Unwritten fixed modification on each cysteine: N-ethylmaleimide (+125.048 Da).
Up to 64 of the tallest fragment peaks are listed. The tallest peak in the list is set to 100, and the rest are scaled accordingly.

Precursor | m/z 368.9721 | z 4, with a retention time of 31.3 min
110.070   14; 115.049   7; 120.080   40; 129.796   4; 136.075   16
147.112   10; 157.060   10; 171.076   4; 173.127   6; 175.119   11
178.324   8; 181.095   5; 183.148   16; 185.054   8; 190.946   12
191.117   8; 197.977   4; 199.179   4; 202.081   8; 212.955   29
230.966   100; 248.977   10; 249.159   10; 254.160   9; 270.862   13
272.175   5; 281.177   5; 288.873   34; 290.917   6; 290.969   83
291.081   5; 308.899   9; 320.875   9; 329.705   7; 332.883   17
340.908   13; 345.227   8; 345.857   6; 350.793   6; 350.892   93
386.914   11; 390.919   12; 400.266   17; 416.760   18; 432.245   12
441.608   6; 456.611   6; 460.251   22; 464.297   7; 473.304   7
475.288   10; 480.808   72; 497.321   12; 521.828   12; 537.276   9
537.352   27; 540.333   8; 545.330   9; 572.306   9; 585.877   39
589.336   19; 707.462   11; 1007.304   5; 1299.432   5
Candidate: SNTPLPRPIPPRK - near certain, 99%
Chemical formula: C66H113N21O17
Explained intensity: 24%
Bonds covered: 9 of 12
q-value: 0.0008
Observed mass: 1471.859 Da
Annotated peaks: 480.81 is y8++, 585.88 is y10++, 537.35 is y9++, 400.27 is y3, 432.25 is b8++, 497.32 is y4, 390.92 is y10+++, 707.46 is y6, 249.16 is y4++, 147.11 is y1, 320.88 is y8+++, 185.05 is b2-NH3, 202.08 is b2, 464.30 is int(PLPR)

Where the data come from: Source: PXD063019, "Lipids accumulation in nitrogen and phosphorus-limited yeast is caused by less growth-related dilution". Organisms in this study: Yarrowia lipolytica and Rhodotorula toruloides. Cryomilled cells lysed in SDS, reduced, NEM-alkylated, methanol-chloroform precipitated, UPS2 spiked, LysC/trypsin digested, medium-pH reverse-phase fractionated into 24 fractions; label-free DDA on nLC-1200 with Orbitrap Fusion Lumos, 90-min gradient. The sample was digested using trypsin. Fragmentation technique: HCD.